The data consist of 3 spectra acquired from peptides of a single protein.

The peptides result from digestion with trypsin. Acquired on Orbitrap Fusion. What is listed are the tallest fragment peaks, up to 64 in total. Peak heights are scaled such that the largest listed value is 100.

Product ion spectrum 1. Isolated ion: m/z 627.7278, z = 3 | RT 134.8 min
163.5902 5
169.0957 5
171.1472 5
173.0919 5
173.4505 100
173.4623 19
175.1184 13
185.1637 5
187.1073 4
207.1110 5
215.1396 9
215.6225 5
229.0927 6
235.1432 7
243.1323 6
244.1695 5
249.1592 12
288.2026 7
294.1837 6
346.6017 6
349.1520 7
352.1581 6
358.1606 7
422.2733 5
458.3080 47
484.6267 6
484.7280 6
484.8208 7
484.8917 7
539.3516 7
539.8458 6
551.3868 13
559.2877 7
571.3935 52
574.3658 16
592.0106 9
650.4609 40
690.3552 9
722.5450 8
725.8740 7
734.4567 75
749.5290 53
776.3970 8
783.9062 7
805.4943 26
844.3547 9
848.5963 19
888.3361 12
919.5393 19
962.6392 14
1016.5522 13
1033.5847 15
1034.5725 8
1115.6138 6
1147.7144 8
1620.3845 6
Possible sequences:
* KPIIVVVVNNAYLGLIR (0.99)
Peaks accounted for:
- y1+, 175.1184
- internal-NN, 229.0927
- y2+, 288.2026
- internal-NAY, 349.1520
- y4+, 458.3080
- b5+, 551.3868
- y5+, 571.3935
- b11++, 574.3658
- b6+, 650.4609
- y6+, 734.4567
- b7+, 749.5290
- y7+, 805.4943
- b8+, 848.5963
- y8+, 919.5393
- b9+, 962.6392
- y9-NH3+, 1016.5522
- y9+, 1033.5847
- y10-NH3+, 1115.6138
- b11+, 1147.7144

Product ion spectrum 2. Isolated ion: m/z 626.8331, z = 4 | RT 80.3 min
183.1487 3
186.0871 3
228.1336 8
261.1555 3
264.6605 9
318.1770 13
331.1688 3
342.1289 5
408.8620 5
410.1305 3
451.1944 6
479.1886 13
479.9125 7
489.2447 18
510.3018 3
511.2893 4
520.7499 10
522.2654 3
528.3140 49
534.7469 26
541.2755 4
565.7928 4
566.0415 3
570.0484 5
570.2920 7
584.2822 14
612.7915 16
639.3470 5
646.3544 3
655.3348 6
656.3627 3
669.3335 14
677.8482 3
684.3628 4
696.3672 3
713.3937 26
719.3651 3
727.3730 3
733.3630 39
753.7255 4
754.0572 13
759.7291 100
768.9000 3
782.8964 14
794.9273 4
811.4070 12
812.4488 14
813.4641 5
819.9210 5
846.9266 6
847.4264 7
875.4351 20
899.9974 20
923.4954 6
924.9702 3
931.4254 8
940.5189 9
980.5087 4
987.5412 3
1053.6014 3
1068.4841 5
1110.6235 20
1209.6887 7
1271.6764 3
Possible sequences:
* GGIPEDHPLNAGHVGIQVGQPIGNK (0.99)
Peaks accounted for:
- internal-NA, 186.0871
- b3+, 228.1336
- y2+, 261.1555
- y5++, 264.6605
- y3+, 318.1770
- internal-PED, 342.1289
- internal-PEDH, 479.1886
- y5-NH3+, 511.2893
- b16+++, 522.2654
- y5+, 528.3140
- y22++++, 570.0484
- y6-NH3+, 639.3470
- y20+++, 684.3628
- y7-NH3+, 696.3672
- y7+, 713.3937
- y21+++, 727.3730
- y22+++, 759.7291
- b16++, 782.8964
- y16++, 794.9273
- b17++, 846.9266
- b17++ 13C, 847.4264
- y18++, 899.9974
- y9-NH3+, 923.4954
- b19++, 924.9702
- y9+, 940.5189
- y10+, 1053.6014
- y11+, 1110.6235
- y12+, 1209.6887

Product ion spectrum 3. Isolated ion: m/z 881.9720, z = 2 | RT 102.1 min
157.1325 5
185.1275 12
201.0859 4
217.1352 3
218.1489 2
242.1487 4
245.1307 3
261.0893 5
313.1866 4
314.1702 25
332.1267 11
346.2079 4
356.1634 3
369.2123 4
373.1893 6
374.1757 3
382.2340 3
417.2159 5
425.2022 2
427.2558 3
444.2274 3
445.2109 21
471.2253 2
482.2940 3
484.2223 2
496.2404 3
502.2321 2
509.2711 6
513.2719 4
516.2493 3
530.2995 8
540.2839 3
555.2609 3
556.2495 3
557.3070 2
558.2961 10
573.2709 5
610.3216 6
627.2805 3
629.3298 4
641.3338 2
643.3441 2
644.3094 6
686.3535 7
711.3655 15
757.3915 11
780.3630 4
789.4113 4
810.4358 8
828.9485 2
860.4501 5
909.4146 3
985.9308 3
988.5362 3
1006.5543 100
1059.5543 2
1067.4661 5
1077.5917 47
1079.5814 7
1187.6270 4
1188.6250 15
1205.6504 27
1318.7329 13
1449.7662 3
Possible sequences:
* LAEMLQAPVVTTYQAK (0.99)
Peaks accounted for:
- a2+, 157.1325
- b2+, 185.1275
- internal-AE, 201.0859
- internal-ML-CO, 217.1352
- y2+, 218.1489
- internal-LQ, 242.1487
- internal-ML, 245.1307
- internal-EM, 261.0893
- internal-LQA, 313.1866
- b3+, 314.1702
- internal-AEM, 332.1267
- y3+, 346.2079
- internal-EML-H2O, 356.1634
- internal-MLQ, 373.1893
- internal-EML, 374.1757
- a4+, 417.2159
- internal-MLQA, 444.2274
- b4+, 445.2109
- internal-EMLQ, 502.2321
- y4+, 509.2711
- y10-H2O++, 530.2995
- b5-H2O+, 540.2839
- b5+, 558.2961
- y5+, 610.3216
- b6+, 686.3535
- y6+, 711.3655
- b7+, 757.3915
- y7+, 810.4358
- y9-H2O+, 988.5362
- y9+, 1006.5543
- y10+, 1077.5917
- y11-NH3+, 1188.6250
- y11+, 1205.6504
- y12+, 1318.7329
- y13+, 1449.7662

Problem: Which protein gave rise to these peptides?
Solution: Glyoxylate carboligase (ABID13_002831, A0AA41K554, Enterocloster citroniae).

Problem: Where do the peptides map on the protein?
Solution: LAEMLQAPVVTTYQAK (223-238), GGIPEDHPLNAGHVGIQVGQPIGNK (239-263), KPIIVVVVNNAYLGLIR (458-474).

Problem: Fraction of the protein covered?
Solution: That is 58 of 564 residues, so 10%.